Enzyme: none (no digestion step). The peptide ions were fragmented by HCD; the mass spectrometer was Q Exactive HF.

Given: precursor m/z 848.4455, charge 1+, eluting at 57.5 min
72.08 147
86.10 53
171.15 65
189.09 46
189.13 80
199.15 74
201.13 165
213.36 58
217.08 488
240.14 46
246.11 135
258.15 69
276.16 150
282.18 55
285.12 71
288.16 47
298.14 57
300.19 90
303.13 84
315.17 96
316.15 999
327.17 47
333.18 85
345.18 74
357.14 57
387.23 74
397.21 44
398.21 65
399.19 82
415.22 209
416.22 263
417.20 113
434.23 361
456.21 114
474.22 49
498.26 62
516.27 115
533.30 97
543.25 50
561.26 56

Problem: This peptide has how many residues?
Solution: The peptide has 9 residues.

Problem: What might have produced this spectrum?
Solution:
  SEVVTGSGL (99%)

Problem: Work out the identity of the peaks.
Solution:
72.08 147 V immonium
86.10 53 L/I immonium
171.15 65 internal-VV-CO
189.09 46 a2
189.13 80 y2
199.15 74 internal-VV
201.13 165 internal-VT
213.36 58 ?
217.08 488 b2
240.14 46 ?
246.11 135 internal-TGS
258.15 69 y3-H2O
276.16 150 y3
282.18 55 internal-VVT-H2O
285.12 71 ?
288.16 47 a3
298.14 57 ?
300.19 90 internal-VVT
303.13 84 internal-TGSG
315.17 96 y4-H2O
316.15 999 b3
327.17 47 ?
333.18 85 y4
345.18 74 internal-VTGS
357.14 57 ?
387.23 74 a4
397.21 44 b4-H2O
398.21 65 ?
399.19 82 ?
415.22 209 b4
416.22 263 y5-H2O
417.20 113 ?
434.23 361 y5
456.21 114 ?
474.22 49 ?
498.26 62 b5-H2O
516.27 115 b5
533.30 97 y6
543.25 50 ?
561.26 56 ?

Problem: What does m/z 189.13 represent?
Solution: The identity of the m/z 189.13 peak is y2: the last 2 residues (GL), charge 1+.

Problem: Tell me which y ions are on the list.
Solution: y2, y3, y4, y5 and y6.

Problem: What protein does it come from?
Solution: Cytoplasmic FMR1-interacting protein 2 (CYFIP2, Q96F07), residues 369 to 377.

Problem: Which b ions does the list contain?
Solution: b2, b3, b4 and b5.